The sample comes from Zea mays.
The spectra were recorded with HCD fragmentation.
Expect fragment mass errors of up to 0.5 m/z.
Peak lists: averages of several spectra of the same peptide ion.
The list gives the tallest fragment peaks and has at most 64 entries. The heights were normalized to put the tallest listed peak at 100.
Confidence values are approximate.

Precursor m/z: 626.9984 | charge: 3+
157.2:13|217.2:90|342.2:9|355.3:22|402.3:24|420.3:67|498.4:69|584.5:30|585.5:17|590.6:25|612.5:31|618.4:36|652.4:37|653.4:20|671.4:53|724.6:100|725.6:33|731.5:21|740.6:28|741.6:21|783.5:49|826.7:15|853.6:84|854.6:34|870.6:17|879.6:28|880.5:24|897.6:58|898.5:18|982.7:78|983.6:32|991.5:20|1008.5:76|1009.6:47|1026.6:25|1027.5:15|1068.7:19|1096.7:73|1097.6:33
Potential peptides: {"LLRDIIEENLSYGSEK": "90%"}
Modifications: none; Calculated monoisotopic mass: 1877.9735 Da; Backbone bonds with an ion: 6 of 15; Order not fixed by the main ion series: L1-D4, L10-Y12, G13-K16
Matched peaks:
355.3 → a3
402.3 → y4-H2O
420.3 → y4
498.4 → b4
652.4 → y6-H2O
724.6 → b6
725.6 → b6 isotope
783.5 → y7
853.6 → b7
854.6 → b7 isotope
897.6 → y8
898.5 → y8 isotope
982.7 → b8
983.6 → b8 isotope
1026.6 → y9
1027.5 → y9 isotope
1096.7 → b9
1097.6 → b9 isotope